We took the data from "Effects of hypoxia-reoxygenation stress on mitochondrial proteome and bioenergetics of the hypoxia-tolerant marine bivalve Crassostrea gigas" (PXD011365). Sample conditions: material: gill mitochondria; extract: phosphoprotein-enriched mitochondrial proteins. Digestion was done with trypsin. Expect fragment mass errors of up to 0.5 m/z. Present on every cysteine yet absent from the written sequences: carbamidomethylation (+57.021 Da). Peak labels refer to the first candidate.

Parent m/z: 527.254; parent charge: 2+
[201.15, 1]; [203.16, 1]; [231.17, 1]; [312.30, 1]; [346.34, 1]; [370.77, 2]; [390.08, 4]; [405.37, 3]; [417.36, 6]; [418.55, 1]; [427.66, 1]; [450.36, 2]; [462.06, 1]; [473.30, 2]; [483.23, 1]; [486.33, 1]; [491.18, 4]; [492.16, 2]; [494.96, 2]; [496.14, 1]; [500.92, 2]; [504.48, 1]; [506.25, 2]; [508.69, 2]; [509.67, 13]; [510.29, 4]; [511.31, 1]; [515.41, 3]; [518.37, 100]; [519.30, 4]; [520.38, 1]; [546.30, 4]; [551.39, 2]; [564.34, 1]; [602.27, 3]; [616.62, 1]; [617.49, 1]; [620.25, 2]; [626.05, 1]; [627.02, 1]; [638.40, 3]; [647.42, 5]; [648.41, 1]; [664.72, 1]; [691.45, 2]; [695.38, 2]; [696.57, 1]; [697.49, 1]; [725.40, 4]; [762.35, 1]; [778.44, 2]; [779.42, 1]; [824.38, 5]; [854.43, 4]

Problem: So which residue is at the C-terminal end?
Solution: Lysine, written K.

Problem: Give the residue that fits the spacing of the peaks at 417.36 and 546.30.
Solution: The step is 128.94; glutamate (E) has residue mass 129.04 and matches it.

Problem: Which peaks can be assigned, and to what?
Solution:
417.36  y_4
546.30  y_5 +E
647.42  y_6 +T
491.18  b_4-NH3
620.25  b_5-NH3
518.37  parent-H2O^2+
418.55  y_4 isotope
648.41  y_6 isotope

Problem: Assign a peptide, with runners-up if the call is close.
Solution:
1. QFMTEAAQK, probability 0.99